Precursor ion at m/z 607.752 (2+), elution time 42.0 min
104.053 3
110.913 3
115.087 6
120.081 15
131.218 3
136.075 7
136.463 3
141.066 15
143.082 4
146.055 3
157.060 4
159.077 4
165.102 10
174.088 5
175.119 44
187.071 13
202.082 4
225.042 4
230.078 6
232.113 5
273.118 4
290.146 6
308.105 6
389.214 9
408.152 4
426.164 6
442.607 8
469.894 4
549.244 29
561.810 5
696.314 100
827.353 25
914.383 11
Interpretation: ADNSMFC[+57.0215]VDR
Reliability: 0.99
Next best: n/a
Formula: C48H75N15O18S2
Intensity explained: 75%
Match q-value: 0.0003
Source protein: Ig-like domain-containing protein (HMPREF9195_00510, A0AA87TFS6)
Residues: 478-487
Neutral mass: 1213.489 Da
Fragment assignments:
| m/z | ion |
|---|---|
| 175.119 | y(1) |
| 290.146 | y(2) |
| 389.214 | y(3) |
| 549.244 | y(4) |
| 696.314 | y(5) |
| 827.353 | y(6) |
| 914.383 | y(7) |
| 187.071 | b(2) |
| 159.077 | a(2) |
| 273.118 | a(3) |
| 174.088 | internal-NS-CO |
| 202.082 | internal-NS |
| 230.078 | internal-DN |
| 308.105 | internal-FC[+57.0215] |
| 104.053 | immonium M |
| 120.081 | immonium F |

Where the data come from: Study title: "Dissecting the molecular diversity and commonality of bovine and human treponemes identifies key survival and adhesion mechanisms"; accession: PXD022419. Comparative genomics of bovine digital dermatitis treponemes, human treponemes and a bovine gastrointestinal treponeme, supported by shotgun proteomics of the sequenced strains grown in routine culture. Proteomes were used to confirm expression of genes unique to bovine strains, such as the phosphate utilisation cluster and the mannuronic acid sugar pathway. Enzyme used for proteolysis: trypsin. Measurements were performed with Q Exactive as the instrument.